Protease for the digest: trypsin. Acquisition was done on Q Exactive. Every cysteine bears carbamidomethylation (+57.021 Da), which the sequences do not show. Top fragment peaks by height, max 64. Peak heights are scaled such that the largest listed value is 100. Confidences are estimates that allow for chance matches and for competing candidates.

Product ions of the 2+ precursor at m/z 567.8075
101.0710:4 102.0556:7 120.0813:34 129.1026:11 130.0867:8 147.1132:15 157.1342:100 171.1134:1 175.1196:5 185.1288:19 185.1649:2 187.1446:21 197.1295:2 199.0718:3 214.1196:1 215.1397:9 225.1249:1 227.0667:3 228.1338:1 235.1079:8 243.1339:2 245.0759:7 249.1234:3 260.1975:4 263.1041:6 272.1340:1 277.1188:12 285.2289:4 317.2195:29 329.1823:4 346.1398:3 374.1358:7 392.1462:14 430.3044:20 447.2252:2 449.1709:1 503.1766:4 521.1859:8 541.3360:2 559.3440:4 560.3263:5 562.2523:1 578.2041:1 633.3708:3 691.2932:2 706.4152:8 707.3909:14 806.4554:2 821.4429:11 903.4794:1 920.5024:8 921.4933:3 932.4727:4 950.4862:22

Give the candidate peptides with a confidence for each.
AIEDFEIGLK
Chance of being right: 0.99

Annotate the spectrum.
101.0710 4 unassigned
102.0556 7 E immonium
120.0813 34 F immonium
129.1026 11 y1-H2O
130.0867 8 y1-NH3
147.1132 15 y1
157.1342 100 a2
171.1134 1 internal IG
175.1196 5 unassigned
185.1288 19 b2
185.1649 2 unassigned
187.1446 21 unassigned
197.1295 2 unassigned
199.0718 3 unassigned
214.1196 1 unassigned
215.1397 9 internal IE-CO
225.1249 1 internal IE-H2O
227.0667 3 internal ED-H2O
228.1338 1 unassigned
235.1079 8 internal DF-CO
243.1339 2 internal IE
245.0759 7 internal ED
249.1234 3 internal FE-CO
260.1975 4 y2
263.1041 6 internal DF
272.1340 1 unassigned
277.1188 12 internal FE
285.2289 4 unassigned
317.2195 29 y3
329.1823 4 unassigned
346.1398 3 unassigned
374.1358 7 internal EDF-H2O
392.1462 14 internal EDF
430.3044 20 y4
447.2252 2 internal FEIG
449.1709 1 unassigned
503.1766 4 unassigned
521.1859 8 internal EDFE
541.3360 2 y5-H2O
559.3440 4 y5
560.3263 5 unassigned
562.2523 1 unassigned
578.2041 1 unassigned
633.3708 3 unassigned
691.2932 2 unassigned
706.4152 8 y6
707.3909 14 unassigned
806.4554 2 unassigned
821.4429 11 y7
903.4794 1 unassigned
920.5024 8 unassigned
921.4933 3 unassigned
932.4727 4 y8-H2O
950.4862 22 y8

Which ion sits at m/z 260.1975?
Peak m/z 260.1975 -> y2: the last 2 residues (LK), charge 1+.

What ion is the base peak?
The peak at m/z 157.1342 is assigned to a2, which represents the first 2 residues (AI), charge 1+, minus CO.

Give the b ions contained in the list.
b2.

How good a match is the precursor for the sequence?
Error +3.2 ppm vs. calculated m/z 567.8057.